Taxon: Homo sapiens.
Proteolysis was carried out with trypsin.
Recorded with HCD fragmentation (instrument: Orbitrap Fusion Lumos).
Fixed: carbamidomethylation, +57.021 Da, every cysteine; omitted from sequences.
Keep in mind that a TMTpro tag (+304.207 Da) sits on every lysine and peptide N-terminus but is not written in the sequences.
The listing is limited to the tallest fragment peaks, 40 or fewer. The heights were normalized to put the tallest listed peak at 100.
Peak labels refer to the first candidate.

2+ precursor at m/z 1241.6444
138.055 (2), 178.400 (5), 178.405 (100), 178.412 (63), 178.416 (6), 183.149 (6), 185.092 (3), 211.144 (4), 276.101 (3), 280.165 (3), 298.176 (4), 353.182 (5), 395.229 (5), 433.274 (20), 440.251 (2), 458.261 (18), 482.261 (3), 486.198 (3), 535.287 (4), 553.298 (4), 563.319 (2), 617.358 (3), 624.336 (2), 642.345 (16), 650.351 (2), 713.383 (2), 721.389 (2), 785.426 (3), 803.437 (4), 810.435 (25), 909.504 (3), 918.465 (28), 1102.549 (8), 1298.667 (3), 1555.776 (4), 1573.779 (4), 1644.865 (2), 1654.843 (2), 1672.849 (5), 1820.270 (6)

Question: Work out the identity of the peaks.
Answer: 458.261 -> y5, 642.345 -> y7 +PS, 713.383 -> y8 +A, 810.435 -> y9 +P, 909.504 -> y10 +V, 433.274 -> b1 +Q, 617.358 -> b3 +PS, 803.437 -> b4 +W, 918.465 -> b5 +D, 1102.549 -> b7 +PS, 1298.667 -> b9 +PV, 1573.779 -> b12 +SST, 1672.849 -> b13 +V, 440.251 -> y5-H2O, 624.336 -> y7-H2O, 785.426 -> b4-H2O, 1555.776 -> b12-H2O, 1654.843 -> b13-H2O, 1644.865 -> a13, 280.165 -> internal TVP-H2O, 298.176 -> internal TVP, 353.182 -> internal PAPS, 395.229 -> internal PSPL, 482.261 -> internal PSPLS, 486.198 -> internal PSWD, 553.298 -> internal PSPLSA, 563.319 -> internal PAPSPL

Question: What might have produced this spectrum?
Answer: QPSWDPSPVSSTVPAPSPLSAA
Reliability: 99%
Lower-ranked matches: nothing close

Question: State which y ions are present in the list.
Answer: y5, y7, y8, y9 and y10.

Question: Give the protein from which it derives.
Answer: Reticulon-4 (RTN4, Q9NQC3), residues 105 to 126.

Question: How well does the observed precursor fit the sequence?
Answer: The deviation from the calculated m/z of 1241.6429 is +1.2 ppm.

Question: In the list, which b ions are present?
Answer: b1, b3, b4, b5, b7, b9, b12 and b13.